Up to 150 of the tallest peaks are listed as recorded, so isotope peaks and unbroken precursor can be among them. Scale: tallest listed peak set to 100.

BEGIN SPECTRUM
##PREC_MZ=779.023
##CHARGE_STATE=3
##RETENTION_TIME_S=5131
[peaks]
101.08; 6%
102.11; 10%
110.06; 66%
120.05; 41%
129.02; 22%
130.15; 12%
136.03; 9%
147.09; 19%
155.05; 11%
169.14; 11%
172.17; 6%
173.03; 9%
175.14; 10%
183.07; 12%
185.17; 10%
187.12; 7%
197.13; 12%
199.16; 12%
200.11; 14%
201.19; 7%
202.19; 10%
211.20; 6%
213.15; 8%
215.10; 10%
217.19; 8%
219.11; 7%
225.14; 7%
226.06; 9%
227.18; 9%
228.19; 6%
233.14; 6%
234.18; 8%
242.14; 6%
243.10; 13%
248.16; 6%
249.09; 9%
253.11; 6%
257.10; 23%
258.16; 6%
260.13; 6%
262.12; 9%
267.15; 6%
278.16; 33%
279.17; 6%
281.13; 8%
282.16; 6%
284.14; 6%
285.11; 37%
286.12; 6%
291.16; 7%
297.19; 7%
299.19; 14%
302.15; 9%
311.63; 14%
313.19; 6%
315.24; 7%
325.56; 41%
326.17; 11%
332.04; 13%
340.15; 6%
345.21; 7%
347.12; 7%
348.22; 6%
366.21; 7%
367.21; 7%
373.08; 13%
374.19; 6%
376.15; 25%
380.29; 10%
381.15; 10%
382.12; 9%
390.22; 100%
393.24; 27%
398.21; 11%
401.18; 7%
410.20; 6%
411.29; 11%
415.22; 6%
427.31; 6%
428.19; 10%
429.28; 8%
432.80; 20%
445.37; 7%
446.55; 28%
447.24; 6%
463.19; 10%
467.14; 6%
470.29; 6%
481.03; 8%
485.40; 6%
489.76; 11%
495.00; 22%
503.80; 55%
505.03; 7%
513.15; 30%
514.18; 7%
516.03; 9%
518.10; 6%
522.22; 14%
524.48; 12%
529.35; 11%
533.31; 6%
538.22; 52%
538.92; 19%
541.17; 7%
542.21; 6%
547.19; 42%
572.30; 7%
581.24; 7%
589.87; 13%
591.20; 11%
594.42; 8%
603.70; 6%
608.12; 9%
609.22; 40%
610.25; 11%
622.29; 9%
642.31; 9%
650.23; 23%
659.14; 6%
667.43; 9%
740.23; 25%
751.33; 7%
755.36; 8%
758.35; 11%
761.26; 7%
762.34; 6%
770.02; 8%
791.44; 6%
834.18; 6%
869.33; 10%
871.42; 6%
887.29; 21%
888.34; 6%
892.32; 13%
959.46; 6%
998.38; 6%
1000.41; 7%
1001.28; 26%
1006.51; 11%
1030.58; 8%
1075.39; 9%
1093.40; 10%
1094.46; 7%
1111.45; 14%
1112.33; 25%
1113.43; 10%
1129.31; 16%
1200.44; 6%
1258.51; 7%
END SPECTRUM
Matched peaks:
mz,ion
110.06,immonium H
120.05,immonium F
129.02,y1-H2O
147.09,y1
197.13,y3^2
257.10,a2 or b4^2
260.13,y2-H2O
278.16,y2
285.11,b2
325.56,b5^2
376.15,y3-NH3
390.22,b6^2
393.24,y3
398.21,b3
503.80,b8^2
513.15,b4
514.18,b4 isotope
522.22,y4
538.22,b9-H2O^2
547.19,b9^2
591.20,y5-H2O
609.22,y5
610.25,y5 isotope
650.23,b5
740.23,y6
761.26,b6-H2O
869.33,y7-H2O
887.29,y7
888.34,y7 isotope
892.32,b7
1001.28,y8
1006.51,b8
1093.40,b9
1094.46,b9 isotope
Sequence: HFIDHEINSIQNFMSEDMK (0.99)
Bond coverage: 16 of 18
Residues the ladder does not order: H1-F2, I10-Q11

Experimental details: The sample derives from Salmonella phage SPN3US. Proteolytic enzyme: trypsin. Acquired on Orbitrap Fusion Lumos. Fragments were measured at unit resolution, so match them within 0.5 m/z.